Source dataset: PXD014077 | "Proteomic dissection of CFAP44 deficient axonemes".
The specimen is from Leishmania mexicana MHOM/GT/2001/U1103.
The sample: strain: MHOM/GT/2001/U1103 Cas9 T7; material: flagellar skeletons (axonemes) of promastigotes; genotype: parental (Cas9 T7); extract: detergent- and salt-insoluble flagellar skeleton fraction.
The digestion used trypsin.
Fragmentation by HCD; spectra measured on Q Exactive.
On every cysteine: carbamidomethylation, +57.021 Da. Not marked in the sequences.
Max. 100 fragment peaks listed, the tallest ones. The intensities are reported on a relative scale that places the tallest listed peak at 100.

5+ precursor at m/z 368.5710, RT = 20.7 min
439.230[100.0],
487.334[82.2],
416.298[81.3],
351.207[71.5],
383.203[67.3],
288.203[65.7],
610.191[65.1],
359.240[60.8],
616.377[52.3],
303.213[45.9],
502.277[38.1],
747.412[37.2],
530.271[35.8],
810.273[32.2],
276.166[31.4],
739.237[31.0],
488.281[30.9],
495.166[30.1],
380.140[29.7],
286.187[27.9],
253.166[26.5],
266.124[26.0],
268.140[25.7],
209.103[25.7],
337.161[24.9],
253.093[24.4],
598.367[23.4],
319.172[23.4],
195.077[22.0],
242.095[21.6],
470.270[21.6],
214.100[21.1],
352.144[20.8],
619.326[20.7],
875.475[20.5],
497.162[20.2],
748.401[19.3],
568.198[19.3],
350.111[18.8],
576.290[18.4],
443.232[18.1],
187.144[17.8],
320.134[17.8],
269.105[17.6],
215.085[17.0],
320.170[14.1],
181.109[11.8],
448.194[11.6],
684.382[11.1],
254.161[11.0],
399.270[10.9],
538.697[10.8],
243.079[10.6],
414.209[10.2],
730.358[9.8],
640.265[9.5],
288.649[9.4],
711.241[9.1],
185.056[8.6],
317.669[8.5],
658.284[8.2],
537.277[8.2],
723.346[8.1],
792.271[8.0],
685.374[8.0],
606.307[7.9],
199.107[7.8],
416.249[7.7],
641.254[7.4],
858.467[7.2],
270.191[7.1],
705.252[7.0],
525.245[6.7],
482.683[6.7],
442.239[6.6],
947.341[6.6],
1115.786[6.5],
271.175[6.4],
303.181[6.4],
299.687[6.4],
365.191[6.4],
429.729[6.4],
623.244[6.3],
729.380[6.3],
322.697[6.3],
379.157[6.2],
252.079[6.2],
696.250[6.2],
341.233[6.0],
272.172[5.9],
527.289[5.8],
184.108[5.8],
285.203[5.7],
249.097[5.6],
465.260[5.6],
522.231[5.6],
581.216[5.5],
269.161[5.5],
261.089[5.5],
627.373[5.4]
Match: QMHDDEAHQMEALRK (prob. 0.90)
Modifications: none | Molecular formula: C74H119N25O26S2 | Theoretical neutral mass: 1837.8200 Da | Precursor mass error: -0.7 ppm | Matched intensity: 36% | Organism: Leishmania mexicana | Neutral mass: 1837.819 Da | Order not shown by the fragments: Q1-H8, R14-K15
Interpreted peaks: 242.095: b2-H2O; 243.079: b2-NH3; 285.203: y2-H2O; 286.187: y2-NH3; 299.687: y5-H2O++; 303.213: y2; 337.161: internal-AHQ; 379.157: b3-H2O; 380.140: b3-NH3; 399.270: y3-NH3; 416.298: y3; 429.729: y7-NH3++; 470.270: internal-EALR; 482.683: b8++; 487.334: y4; 495.166: b4-NH3; 497.162: internal-HDDE; 598.367: y5-H2O; 610.191: b5-NH3; 616.377: y5; 739.237: b6-NH3; 747.412: y6; 810.273: b7-NH3; 875.475: y7
Further peaks fit a co-eluting peptide: RPEFHYTR (3+), giving 254.161: b2; 276.166: y2; 383.203: b3; 439.230: y3; 530.271: b4; 576.290: y4